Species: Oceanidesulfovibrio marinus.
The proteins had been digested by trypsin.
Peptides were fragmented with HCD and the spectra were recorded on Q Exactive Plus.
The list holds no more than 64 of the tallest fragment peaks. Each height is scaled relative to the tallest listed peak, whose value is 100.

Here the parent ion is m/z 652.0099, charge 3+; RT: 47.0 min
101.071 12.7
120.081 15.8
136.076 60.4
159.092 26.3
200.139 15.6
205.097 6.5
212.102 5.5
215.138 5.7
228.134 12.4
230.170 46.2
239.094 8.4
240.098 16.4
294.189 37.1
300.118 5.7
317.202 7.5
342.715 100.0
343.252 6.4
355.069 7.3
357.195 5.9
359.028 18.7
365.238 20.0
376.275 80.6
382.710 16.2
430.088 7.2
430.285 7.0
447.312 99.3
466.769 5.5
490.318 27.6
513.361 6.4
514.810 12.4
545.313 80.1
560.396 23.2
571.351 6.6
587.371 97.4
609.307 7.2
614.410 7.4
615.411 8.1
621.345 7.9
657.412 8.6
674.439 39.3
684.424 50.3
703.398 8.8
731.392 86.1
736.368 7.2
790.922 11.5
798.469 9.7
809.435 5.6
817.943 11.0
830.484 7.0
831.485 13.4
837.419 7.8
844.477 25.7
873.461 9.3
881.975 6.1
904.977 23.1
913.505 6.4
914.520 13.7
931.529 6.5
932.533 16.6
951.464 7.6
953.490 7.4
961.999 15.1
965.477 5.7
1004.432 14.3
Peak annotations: 376.275 y1+; 447.312 y2+; 560.396 y3+; 674.439 y4+; 205.097 b2+; 1004.432 b10+; 430.285 y2-NH3+; 657.412 y4-NH3+; 120.081 Imm-F; 136.076 Imm-Y; 230.170 tag ion
Call: FGADGLDNVDYINLAK(+229.16) (prob. 0.90)
Modified residues: a TMT 6/10/11-plex tag on K16
Chemical formula: C85[13C]4H137N20[15N]O28
Monoisotopic mass: 1953.0046 Da
Error: +1.6 ppm
Backbone bonds with an ion: 6 of 15
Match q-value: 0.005
Measured neutral mass: 1953.008 Da
Order taken from the database: F1-G2, A3-D10, Y11-I12